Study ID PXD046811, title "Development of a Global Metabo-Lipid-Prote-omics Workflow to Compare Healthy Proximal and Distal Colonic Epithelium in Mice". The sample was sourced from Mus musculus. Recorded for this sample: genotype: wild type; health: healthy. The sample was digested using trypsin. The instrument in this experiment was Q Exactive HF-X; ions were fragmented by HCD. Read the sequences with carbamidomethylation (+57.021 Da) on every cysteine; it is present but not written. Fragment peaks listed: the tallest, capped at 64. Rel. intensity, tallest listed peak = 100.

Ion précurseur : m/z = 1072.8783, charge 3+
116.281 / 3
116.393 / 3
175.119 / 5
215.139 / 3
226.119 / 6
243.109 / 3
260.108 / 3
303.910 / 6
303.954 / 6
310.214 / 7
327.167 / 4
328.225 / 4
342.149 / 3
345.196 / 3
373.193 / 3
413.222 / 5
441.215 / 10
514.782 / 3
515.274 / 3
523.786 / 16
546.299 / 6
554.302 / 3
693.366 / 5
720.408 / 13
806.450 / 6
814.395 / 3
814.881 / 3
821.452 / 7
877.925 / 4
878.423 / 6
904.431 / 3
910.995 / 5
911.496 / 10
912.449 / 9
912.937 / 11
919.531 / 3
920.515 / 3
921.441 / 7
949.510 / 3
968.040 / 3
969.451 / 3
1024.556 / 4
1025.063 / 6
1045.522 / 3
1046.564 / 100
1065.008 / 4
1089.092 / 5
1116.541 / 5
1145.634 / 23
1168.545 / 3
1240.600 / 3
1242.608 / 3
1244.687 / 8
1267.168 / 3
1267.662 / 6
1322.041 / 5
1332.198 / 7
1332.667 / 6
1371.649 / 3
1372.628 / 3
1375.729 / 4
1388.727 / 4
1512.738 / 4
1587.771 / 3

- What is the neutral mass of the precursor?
  That works out to 3215.613 Da: (m/z − 1.00728) × 3.

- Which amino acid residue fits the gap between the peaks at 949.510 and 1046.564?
  The gap amounts to 97.054; the matching residue is proline (P) at residue mass 97.053.

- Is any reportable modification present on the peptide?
  None to report.

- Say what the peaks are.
  175.119  y1 +R
720.408  y6
821.452  y7 +T
949.510  y8 +Q
1046.564  y9 +P
523.786  y9(2+)
1145.634  y10 +V
1244.687  y11 +V
1375.729  y12 +M
215.139  b2 +LT
328.225  b3 +I
1116.541  b9
1512.738  b12 +PWI
877.925  b14(2+) +NQ
921.441  b15(2+) +S
514.782  y9-H2O(2+)
515.274  y9-NH3(2+)
310.214  b3-H2O
912.449  b15-H2O(2+)
912.937  b15-NH3(2+)
1240.600  b21-NH3(2+)
226.119  internal PQ
243.109  internal NQ
260.108  internal MQ
327.167  internal PQT
373.193  internal IMQ
878.423  b14(2+)+i

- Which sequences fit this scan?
  LTIMQFMNHPWINQSMVVPQTPLYTAR
Conf.: high, 99%